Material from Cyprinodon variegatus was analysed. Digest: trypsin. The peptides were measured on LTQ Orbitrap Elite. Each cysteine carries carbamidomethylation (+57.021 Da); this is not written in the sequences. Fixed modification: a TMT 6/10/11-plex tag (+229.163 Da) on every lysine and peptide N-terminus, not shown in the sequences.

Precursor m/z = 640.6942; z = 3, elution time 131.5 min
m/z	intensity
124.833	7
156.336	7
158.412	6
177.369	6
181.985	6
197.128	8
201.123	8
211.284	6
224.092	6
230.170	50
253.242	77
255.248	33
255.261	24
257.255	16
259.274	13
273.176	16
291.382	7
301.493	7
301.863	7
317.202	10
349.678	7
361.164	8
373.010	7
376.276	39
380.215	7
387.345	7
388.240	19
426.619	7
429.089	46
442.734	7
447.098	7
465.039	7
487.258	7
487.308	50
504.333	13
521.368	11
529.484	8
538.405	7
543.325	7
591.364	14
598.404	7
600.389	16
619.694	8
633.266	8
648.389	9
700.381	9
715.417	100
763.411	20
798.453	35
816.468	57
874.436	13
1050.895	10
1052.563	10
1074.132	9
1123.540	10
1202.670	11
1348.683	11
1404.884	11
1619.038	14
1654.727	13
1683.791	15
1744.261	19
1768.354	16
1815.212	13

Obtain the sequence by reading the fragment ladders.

Since the precursor at m/z 640.6942 has charge 3+, its neutral mass is 1919.061 Da.

We read the y series from the C-terminus, starting from water plus a proton (19.018):
y1 376.276: +357.258 = K(+229.16)
y2 504.333: +128.057 = Q
y3 591.364: +87.031 = S
y4 648.389: +57.025 = G
y5 763.411: +115.022 = D
MH+ - last y ion: 1156.66 = a stretch that the mass alone does not identify

Series: b; read from: N-terminus; start: a proton (1.007):
b1 317.202: +316.195 = S with the terminal +229.16
b2 388.240: +71.038 = A
b3 487.308: +99.068 = V
b4 600.389: +113.081 = L/I
b5 715.417: +115.028 = D
b6 816.468: +101.051 = T

The complement of y 763.411 lies 341.20 from b 816.468: a stretch that the mass alone does not identify

That gives SAVLDT[341.20]DGSQK; these steps do not settle the rest. Each L may be isoleucine.

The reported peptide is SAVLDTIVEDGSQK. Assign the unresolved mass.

The gap of 341.20 is IVE, calculated 341.195.
Whole peptide: calculated 1919.062 Da, measured 1919.061.

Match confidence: 99%
Assignments: 230.170 = cleaved tag; 317.202 = b1; 376.276 = y1; 388.240 = b2; 487.258 = y7-18^2+; 487.308 = b3; 504.333 = y2; 591.364 = y3; 600.389 = b4; 648.389 = y4; 715.417 = b5; 763.411 = y5; 798.453 = b6-18; 816.468 = b6